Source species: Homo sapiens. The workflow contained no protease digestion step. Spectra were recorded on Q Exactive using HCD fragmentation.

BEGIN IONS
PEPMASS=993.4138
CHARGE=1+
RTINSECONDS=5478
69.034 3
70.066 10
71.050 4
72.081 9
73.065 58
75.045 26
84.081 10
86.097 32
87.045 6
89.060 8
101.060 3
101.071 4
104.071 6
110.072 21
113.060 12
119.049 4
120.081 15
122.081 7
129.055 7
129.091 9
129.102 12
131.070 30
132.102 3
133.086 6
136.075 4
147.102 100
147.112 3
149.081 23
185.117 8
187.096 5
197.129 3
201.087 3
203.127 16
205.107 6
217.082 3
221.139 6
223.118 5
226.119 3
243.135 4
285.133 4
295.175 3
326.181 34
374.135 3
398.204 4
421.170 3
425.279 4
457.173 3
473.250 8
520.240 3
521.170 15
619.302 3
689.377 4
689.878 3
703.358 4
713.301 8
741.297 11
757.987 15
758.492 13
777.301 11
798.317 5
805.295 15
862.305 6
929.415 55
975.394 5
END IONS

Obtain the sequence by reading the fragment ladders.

Precursor neutral mass is 992.407 Da (m/z 993.4138, charge state 1+).

Here is the y series, read from the C-terminus and starting from water plus a proton (19.018):
y1 132.102: +113.084 = L/I
y3 326.181: +194.079 = a gap, perhaps G + H
y4 473.250: +147.069 = F
The gap from the last y ion to the whole peptide (MH+) is 520.16, which corresponds to an unresolved gap

b ladder, starting at 1.007 for a proton, read from the N-terminus:
b? 374.135: +373.128 = an unresolved gap
b? 521.170: +147.035 = M(+15.99)
b? 805.295: +284.125 = a gap, perhaps F + H
How far from the last b ion to MH+ minus water? 170.11 = a gap, perhaps A + V, or G + L/I

The complement of y 326.181 lies 137.05 from b 805.295: H
The complement of y 132.102 lies 57.02 from b 805.295: G

From these steps alone: [373.128 Da]M[+15.9949]FHGL. Any L could be I.

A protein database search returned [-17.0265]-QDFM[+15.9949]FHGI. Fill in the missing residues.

[-17.0265]-QDF accounts for the 373.128 gap (calc. 373.127).
Calculated mass 992.406 Da; observed 992.407 Da.

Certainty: confident
Ion assignments:
  86.097 imm(L/I)
  101.071 imm(Q)
  110.072 imm(H)
  120.081 imm(F)
  132.102 y1
  326.181 y3
  374.135 b3
  457.173 b4-CH4SO
  473.250 y4
  521.170 b4
  703.358 y6-CH4SO
  741.297 b6-CH4SO
  777.301 a6
  798.317 b7-CH4SO
  805.295 b6
  929.415 precursor-CH4SO
  975.394 precursor-H2O